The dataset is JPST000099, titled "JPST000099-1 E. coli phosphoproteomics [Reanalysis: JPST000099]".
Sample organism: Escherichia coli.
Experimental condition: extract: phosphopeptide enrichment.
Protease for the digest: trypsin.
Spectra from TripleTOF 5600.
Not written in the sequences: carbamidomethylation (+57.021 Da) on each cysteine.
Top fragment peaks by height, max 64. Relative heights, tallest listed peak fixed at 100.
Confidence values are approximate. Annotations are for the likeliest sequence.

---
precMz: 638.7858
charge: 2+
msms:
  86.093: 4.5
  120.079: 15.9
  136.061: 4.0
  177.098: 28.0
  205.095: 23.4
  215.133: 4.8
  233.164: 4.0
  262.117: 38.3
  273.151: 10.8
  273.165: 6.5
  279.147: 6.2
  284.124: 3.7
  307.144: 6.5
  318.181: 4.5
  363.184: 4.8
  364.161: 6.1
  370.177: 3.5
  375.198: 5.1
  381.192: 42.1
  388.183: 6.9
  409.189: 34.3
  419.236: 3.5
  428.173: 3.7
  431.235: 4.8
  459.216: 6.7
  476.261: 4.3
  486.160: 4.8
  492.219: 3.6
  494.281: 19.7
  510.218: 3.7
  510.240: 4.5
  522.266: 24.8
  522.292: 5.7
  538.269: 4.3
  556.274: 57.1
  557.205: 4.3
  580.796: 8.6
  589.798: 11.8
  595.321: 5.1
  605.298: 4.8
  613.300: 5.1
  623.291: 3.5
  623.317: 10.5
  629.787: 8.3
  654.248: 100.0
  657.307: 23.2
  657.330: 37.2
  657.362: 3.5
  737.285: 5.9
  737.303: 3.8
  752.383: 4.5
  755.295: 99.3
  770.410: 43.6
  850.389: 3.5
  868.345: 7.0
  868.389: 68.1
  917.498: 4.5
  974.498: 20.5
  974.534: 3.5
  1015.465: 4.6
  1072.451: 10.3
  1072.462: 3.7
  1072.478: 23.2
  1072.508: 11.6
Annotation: [(486.160, "y4"), (557.205, "y5 +A"), (654.248, "y6 +P"), (755.295, "y7 +T"), (868.389, "y8 +I"), (1015.465, "y9 +F"), (1072.478, "y10 +G"), (205.095, "b2 +GF"), (262.117, "b3 +G"), (409.189, "b4 +F"), (522.266, "b5 +I"), (623.317, "b6 +T"), (273.151, "y3-H3PO4"), (388.183, "y4-H3PO4"), (459.216, "y5-H3PO4"), (556.274, "y6-H3PO4"), (657.330, "y7-H3PO4"), (737.285, "y7-H2O"), (770.410, "y8-H3PO4"), (974.498, "y10-H3PO4"), (605.298, "b6-H2O"), (381.192, "a4"), (595.321, "a6"), (589.798, "prec-H3PO4^2+"), (629.787, "prec-H2O^2+"), (284.124, "PAD internal"), (318.181, "GFI internal"), (120.079, "immonium F")]
Assignment: GFGFITPADGS[Phospho]K - very high
Modifications: phosphorylation on S11
Monoisotopic mass: 1275.5537 Da
Bonds covered: 7 of 11
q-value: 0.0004
Source protein: Cold shock-like protein CspC (cspC, P0A9Y8)
Order taken from the database: G1-F2, D9-K12